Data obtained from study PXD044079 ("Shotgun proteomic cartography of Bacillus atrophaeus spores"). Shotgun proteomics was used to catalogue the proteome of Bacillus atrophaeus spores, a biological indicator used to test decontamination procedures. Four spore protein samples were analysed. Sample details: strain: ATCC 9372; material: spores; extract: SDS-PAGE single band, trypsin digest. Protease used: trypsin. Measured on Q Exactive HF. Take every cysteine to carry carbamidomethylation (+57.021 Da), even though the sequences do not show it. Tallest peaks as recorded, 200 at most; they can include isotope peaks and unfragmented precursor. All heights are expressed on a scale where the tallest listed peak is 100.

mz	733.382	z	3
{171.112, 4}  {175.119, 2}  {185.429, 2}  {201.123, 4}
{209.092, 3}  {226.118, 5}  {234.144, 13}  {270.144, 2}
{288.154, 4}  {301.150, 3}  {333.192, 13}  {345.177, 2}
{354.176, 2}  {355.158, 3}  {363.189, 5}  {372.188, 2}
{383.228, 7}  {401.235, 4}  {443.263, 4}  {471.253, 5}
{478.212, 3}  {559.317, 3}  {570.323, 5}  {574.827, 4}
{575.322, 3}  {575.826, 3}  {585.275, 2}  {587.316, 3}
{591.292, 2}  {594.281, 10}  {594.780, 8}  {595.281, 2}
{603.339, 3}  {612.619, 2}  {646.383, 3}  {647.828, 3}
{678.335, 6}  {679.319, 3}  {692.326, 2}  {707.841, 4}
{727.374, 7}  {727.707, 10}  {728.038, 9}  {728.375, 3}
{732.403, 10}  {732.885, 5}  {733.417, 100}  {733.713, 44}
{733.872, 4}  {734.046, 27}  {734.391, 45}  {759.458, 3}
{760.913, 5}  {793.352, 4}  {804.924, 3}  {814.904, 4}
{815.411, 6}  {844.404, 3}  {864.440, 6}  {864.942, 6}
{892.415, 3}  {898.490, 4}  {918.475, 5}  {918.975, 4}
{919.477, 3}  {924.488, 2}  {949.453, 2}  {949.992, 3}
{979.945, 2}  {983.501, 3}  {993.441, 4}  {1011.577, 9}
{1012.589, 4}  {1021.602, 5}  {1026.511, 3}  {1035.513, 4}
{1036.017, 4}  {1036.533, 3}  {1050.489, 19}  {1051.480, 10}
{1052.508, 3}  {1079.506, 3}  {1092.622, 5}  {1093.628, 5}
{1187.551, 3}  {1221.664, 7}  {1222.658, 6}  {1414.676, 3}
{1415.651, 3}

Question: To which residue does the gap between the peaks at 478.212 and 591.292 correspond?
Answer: Delta = 113.080; match: leucine or isoleucine (L/I) (residue mass 113.084).

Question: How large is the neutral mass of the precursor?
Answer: With 1.00728 as the proton mass, (m/z − 1.00728) × 3 = 2197.124 Da.

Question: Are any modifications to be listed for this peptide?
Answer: Nope.

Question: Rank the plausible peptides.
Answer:
#1 KGDAVVTIGGLHGTVDSIDESK [very strong, 99%]

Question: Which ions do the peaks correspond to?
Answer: y2 at 234.144, y3 at 363.189, y4 at 478.212, y5 at 591.292, y6 at 678.335, y7 at 793.352, y8 at 892.415, y10 at 1050.489, y11 at 1187.551, y11²⁺ at 594.281, y13²⁺ at 679.319, y14 at 1414.676, y14²⁺ at 707.841, y16²⁺ at 814.904, y17²⁺ at 864.440, y21²⁺ at 1035.513, b3 at 301.150, b4 at 372.188, b5 at 471.253, b6 at 570.323, b10 at 898.490, b11 at 1011.577, b12²⁺ at 574.827, b13²⁺ at 603.339, b16²⁺ at 760.913, b19²⁺ at 918.475, b21²⁺ at 1026.511, y3-H2O at 345.177, y11-H2O²⁺ at 585.275, b4-H2O at 354.176, b4-NH3 at 355.158, a5 at 443.263, precursor-H2O³⁺ at 727.374, internal-AV at 171.112, internal-VT at 201.123, y11²⁺ M+1 at 594.780, y11²⁺ M+2 at 595.281, precursor-H2O³⁺ M+1 at 727.707, precursor-H2O³⁺ M+2 at 728.038, precursor-H2O³⁺ M+3 at 728.375, y16²⁺ M+1 at 815.411, y17²⁺ M+1 at 864.942, b19²⁺ M+1 at 918.975, b19²⁺ M+2 at 919.477, b11 M+1 at 1012.589, y21²⁺ M+1 at 1036.017

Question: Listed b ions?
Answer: b3, b4, b5, b6, b10, b11, b12, b13, b16, b19 and b21.